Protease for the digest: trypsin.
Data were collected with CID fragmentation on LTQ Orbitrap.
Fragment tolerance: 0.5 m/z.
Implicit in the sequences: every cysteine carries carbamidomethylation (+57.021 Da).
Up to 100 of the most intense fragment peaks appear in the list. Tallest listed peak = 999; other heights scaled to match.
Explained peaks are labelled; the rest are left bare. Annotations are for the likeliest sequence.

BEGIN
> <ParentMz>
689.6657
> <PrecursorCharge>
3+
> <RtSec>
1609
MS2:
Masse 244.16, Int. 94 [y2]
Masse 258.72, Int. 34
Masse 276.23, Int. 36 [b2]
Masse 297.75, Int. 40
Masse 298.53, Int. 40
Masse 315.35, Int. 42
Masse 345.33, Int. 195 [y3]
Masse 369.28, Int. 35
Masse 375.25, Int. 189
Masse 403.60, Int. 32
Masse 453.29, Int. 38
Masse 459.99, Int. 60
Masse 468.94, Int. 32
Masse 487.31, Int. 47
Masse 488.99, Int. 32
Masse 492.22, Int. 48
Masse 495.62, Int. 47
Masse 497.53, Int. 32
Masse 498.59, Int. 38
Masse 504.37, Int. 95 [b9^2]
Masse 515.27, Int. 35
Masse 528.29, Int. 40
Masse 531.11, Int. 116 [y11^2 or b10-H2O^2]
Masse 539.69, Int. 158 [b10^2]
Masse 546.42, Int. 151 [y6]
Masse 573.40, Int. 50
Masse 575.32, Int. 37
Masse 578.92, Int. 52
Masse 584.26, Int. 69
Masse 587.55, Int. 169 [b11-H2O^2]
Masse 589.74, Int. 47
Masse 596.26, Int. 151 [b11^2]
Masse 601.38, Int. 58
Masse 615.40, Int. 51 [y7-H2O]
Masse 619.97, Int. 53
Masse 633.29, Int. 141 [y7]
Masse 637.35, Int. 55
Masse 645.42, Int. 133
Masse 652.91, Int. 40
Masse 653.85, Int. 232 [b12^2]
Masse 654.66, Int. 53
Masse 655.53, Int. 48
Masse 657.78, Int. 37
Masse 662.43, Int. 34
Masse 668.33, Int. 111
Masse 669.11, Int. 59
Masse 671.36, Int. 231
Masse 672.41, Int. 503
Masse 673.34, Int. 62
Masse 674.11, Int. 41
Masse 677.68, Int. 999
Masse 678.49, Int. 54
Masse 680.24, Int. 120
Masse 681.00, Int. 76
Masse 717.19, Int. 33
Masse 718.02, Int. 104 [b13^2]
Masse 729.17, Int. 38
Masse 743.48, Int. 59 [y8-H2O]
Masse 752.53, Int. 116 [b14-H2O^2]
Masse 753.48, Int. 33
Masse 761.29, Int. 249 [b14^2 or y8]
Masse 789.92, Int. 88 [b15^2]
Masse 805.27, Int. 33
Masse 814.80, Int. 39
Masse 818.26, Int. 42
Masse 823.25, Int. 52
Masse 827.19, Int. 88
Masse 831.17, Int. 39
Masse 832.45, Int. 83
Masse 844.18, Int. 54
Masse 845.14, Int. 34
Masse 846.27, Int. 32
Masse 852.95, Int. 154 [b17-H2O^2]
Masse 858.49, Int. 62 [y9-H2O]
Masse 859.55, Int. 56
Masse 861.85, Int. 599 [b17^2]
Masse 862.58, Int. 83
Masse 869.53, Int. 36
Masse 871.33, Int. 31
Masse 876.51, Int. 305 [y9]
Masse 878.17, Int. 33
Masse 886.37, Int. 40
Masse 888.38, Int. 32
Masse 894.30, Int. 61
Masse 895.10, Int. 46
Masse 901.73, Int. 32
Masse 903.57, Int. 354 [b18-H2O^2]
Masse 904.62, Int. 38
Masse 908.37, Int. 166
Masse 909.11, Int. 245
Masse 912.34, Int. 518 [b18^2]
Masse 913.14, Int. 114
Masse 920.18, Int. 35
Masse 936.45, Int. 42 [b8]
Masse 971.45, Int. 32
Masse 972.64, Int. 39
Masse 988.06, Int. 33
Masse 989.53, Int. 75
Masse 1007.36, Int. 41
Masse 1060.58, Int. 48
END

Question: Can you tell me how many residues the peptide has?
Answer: Peptide length = 20 residues.

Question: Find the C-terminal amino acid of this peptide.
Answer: Lysine [K].

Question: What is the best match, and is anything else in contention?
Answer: M(ox)KNDNGFIAALDQSGGSTPK
Estimated probability: 0.99

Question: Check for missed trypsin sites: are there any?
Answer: No cut occurred after K2, so the count is 1.